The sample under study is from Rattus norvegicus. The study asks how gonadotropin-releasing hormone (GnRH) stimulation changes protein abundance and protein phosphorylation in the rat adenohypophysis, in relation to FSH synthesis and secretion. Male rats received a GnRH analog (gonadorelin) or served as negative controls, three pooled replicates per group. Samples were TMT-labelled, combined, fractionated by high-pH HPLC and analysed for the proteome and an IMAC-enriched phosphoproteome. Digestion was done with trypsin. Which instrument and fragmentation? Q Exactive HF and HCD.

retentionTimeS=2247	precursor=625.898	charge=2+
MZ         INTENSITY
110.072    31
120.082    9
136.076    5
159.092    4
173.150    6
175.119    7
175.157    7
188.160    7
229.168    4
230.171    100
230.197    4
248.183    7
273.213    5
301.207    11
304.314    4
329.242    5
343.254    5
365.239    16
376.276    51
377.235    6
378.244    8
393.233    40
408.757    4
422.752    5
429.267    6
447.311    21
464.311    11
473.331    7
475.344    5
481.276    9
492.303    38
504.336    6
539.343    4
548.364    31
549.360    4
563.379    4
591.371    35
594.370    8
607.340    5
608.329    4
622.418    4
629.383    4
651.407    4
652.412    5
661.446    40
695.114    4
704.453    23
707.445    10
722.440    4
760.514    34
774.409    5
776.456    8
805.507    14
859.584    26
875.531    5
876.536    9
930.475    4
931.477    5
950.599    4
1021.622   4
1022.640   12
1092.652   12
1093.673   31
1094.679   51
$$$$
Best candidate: [+229.1629]-AQSLFVK[+229.1629] (confidence 90%)
Molecular formula: C53[13C]8H101N11[15N]2O14
Theoretical neutral mass: 1249.7800 Da
Share of listed intensity explained: 26%
Bonds covered: 5 of 6
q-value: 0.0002
Protein: Dedicator of cytokinesis 11 (Dock11, A0A0G2JV16)
Taxon: Rattus norvegicus
Order not shown by the fragments: S3-L4
Annotation:
  376.276 y1
  475.344 y2
  622.418 y3
  950.599 y6
  301.207 b1
  429.267 b2
  629.383 b4
  776.456 b5
  875.531 b6
  805.507 y5-NH3
  273.213 a1
  120.082 immonium F
  230.171 intact tag
Apparently also in the isolation window: [+229.1629]-YVVLTAK[+229.1629] (2+, m/z 626.41): y2 447.311, b2 492.303, y3 548.364, b3 591.371, y4 661.446, b4 704.453, y5 760.514, y6 859.584, b6 876.536